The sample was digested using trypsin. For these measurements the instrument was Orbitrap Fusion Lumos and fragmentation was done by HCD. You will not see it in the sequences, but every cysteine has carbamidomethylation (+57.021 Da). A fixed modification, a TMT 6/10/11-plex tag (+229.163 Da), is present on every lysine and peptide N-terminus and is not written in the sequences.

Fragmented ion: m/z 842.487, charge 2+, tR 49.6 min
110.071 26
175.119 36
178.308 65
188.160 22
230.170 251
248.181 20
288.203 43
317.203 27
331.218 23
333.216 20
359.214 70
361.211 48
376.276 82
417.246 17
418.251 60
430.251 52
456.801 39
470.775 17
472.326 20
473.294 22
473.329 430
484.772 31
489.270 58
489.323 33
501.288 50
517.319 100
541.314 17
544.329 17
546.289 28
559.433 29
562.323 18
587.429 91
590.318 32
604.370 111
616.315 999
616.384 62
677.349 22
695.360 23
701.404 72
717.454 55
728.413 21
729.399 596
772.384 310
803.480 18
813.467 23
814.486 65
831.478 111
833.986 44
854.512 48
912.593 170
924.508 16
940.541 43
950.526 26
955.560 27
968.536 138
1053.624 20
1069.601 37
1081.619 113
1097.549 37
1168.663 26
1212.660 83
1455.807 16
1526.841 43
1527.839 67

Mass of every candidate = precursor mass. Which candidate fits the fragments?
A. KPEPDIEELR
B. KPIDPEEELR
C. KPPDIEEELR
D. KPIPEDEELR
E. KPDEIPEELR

B, namely KPIDPEEELR. Matched fragment ions of the b and y series: 6 for A, 8 for B, 6 for C, 6 for D and 6 for E.

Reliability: 99%
Peak identities: 772.384 y6, 230.170 cleaved tag, 912.593 b4, 587.429 b1, 288.203 y2, 1097.549 y9, 175.119 y1, 559.433 a1, 546.289 y4, 417.246 y3
Looks chimeric with: STVVNTHLMPK, charge 2, m/z 843.00; its peaks: 376.276 y1, 418.251 b2, 473.329 y2, 517.319 b3, 604.370 y3, 616.384 b4, 717.454 y4, 831.478 b6, 854.512 y5, 955.560 y6, 968.536 b7, 1069.601 y7, 1081.619 b8, 1212.660 b9